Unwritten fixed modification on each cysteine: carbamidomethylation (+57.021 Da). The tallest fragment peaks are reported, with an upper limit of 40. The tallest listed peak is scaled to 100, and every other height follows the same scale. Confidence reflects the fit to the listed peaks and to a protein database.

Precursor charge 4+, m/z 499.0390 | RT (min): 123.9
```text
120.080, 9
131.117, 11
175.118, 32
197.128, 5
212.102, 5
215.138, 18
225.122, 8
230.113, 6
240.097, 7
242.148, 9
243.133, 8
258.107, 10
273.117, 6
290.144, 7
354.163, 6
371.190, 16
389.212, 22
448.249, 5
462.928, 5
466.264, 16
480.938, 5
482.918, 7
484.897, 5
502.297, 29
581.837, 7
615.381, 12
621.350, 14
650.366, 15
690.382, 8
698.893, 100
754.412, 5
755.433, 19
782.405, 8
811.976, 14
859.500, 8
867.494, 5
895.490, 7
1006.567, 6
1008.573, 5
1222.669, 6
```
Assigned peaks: 175.118 is y1 +R, 290.144 is y2 +D, 389.212 is y3 +V, 502.297 is y4 +L, 615.381 is y5 +L, 859.500 is y7 +PF, 1006.567 is y8 +F, 581.837 is y9++ +R, 650.366 is y10++ +H, 698.893 is y11++ +P, 466.264 is y11+++, 755.433 is y12++ +L, 811.976 is y13++ +I, 242.148 is b2 +IQ, 371.190 is b3 +E, 273.117 is y2-NH3, 690.382 is y11-NH3++, 867.494 is y14-H2O++, 225.122 is b2-NH3, 354.163 is b3-NH3, 215.138 is internal EI-CO, 230.113 is internal QE-CO, 240.097 is internal QE-H2O, 243.133 is internal EI, 258.107 is internal QE, 782.405 is internal PHRFPF, 120.080 is F immonium
Sequence: IQEILPHRFPFLLVDR (firm, 99%)
Monoisotopic mass: 1992.1309 Da; Bond coverage: 13 of 15; From protein: 3-hydroxyacyl-[acyl-carrier-protein] dehydratase (At5g10160, Q9LX13); Residues: 80-95; Neutral mass: 1992.127 Da

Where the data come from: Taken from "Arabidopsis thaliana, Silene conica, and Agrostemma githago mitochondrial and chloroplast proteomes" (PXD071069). The study asks how loss of mitochondrial tRNA and ribosomal protein genes has reshaped the mitochondrial translation machinery, by comparing proteomes of purified mitochondria, purified chloroplasts and total leaf tissue across flowering plants with different mitochondrial gene content. Two biological replicates were taken per species and sample type. This subset holds the Arabidopsis thaliana purified chloroplast replicates. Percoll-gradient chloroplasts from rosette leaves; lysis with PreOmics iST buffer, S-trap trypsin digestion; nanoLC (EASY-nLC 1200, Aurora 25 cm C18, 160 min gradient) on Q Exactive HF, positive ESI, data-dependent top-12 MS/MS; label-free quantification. Experimental condition: organism: Arabidopsis thaliana; strain: Col-0; material: purified chloroplasts from rosette leaves; time: about 9 weeks after sowing; medium: potting mix, short day (10 h light); extract: PreOmics iST lysis, S-trap tryptic digest. Digestion was done with trypsin. The instrument in this experiment was Q Exactive HF; ions were fragmented by HCD.